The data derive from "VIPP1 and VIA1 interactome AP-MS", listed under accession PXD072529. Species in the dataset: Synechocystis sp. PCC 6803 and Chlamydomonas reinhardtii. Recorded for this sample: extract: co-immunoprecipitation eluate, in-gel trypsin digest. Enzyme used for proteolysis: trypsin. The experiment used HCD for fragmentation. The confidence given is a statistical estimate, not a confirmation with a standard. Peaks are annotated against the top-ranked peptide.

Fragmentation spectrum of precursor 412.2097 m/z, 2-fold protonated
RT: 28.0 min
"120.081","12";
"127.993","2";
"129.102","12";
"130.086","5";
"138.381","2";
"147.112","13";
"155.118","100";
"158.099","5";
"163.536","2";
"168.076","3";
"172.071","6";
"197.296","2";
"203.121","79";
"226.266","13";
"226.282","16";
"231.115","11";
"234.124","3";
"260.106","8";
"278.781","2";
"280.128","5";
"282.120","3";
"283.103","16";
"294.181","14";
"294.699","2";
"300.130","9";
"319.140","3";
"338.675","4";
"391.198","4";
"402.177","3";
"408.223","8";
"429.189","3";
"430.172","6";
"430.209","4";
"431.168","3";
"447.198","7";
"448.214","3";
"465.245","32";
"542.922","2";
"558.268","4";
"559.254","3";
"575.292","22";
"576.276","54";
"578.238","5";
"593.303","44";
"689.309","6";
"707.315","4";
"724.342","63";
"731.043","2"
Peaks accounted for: y1 +K at 147.112; y2 +F at 294.181; y3 +N at 408.223; y4 +G at 465.245; y5 +Q at 593.303; y6 +M at 724.342; b2 +VM at 231.115; y1-H2O at 129.102; y1-NH3 at 130.086; y3-NH3 at 391.198; y4-NH3 at 448.214; y5-NH3 at 576.276; y6-NH3 at 707.315; a2 at 203.121; internal GN at 172.071; internal MQ at 260.106; internal QGN at 300.130; internal GNF at 319.140; internal MQGN at 431.168; internal QGNF at 447.198; immonium F at 120.081
Interpretation: VMQGNFK (very strong)
Formula: C36H58N10O10S | Backbone bonds with an ion: 6 of 6 | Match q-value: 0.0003 | Protein's organism: Chlamydomonas reinhardtii | Observed mass: 822.405 Da | Residues the ladder does not order: none